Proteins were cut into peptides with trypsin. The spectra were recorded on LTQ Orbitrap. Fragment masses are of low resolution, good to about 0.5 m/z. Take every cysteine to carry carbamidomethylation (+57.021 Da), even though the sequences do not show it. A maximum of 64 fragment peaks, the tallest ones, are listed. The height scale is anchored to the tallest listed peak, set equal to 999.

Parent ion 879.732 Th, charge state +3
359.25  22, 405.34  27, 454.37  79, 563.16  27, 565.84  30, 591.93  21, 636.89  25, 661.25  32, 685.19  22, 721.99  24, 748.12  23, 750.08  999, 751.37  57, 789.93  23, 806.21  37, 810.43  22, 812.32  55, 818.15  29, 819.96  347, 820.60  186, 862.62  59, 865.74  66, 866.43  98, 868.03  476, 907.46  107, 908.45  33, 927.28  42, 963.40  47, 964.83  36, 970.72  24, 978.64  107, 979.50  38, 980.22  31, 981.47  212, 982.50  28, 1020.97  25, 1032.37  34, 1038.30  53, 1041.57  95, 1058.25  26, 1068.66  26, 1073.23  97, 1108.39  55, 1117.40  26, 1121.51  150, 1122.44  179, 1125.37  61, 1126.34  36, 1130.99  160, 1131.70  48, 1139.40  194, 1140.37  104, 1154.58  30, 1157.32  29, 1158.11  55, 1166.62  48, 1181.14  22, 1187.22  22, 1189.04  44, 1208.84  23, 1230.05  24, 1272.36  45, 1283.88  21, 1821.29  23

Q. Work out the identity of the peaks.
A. y6 = 810.43 | y7 +P = 907.46 | y9 +M[+15.9949]A = 1125.37 | y9++ = 563.16 | y10 +F = 1272.36 | y10++ = 636.89 | y12++ +PE = 750.08 | y19++ = 1130.99 | y20++ +A = 1166.62 | b8 = 868.03 | b9 +L = 981.47 | b10 +G = 1038.30 | b11 +T = 1139.40 | y14-H2O++ = 819.96 | y18-H2O++ = 1073.23 | b9-H2O = 963.40 | b11-H3PO4 = 1041.57 | b11-H2O = 1121.51 | b18++ or y8 = 978.64 | y7 13C = 908.45 | b9 13C = 982.50 | y9 13C = 1126.34 | b11 13C = 1140.37

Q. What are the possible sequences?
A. GFTAPQS[+79.9663]VLGTPEFM[+15.9949]APELYEEK
Chance of being right: 95%

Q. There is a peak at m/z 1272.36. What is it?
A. m/z 1272.36 is assigned as y10, that is, the last 10 residues (FMAPELYEEK), charge 1+.

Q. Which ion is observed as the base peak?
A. m/z 750.08 = y12++; the last 12 residues (PEFMAPELYEEK), charge 2+.